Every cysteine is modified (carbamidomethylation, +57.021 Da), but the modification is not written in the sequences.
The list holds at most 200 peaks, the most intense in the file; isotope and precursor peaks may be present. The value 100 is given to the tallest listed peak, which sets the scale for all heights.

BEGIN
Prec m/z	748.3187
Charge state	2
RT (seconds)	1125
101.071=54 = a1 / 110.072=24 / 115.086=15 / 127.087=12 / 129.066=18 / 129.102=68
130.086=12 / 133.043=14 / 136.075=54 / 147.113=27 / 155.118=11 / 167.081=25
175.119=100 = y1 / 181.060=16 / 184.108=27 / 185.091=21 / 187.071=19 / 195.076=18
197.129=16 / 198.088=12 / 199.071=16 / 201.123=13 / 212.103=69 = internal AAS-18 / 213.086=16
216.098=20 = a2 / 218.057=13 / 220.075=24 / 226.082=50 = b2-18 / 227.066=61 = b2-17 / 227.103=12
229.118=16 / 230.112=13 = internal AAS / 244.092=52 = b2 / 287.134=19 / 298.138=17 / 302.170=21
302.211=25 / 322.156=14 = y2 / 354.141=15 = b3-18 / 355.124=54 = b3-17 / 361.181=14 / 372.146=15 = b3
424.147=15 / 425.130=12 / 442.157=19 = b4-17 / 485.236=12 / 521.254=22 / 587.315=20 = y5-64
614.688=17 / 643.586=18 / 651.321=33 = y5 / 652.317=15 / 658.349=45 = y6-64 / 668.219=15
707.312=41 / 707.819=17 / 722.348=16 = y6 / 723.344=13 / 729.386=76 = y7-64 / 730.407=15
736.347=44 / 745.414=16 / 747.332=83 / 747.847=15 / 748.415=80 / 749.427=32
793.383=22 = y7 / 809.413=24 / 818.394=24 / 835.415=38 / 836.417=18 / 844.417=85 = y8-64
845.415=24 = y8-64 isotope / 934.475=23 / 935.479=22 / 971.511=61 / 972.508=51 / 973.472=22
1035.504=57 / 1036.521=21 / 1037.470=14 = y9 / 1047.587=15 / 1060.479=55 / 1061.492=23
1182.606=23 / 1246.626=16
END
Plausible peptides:
  QDQSEDAASELM[Oxidation]R - 99%
Modified residues: oxidation on M12
Mass error: -1.9 ppm
Matched intensity: 35%
Bonds covered: 8 of 12
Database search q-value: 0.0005
Protein: PPM-type phosphatase domain-containing protein (PTTT1_LOCUS54540, A0A8J9T827)
Residues: 134-146
Species: Phaeodactylum tricornutum

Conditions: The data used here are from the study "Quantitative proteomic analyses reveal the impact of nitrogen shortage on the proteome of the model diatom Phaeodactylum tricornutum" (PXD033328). The analysed material came from Phaeodactylum tricornutum. Experimental condition: strain: Pt1 CCMP2561; material: cells; time: 7 days. Digestion enzyme: trypsin. The peptide ions were fragmented by HCD; the mass spectrometer was Q Exactive HF.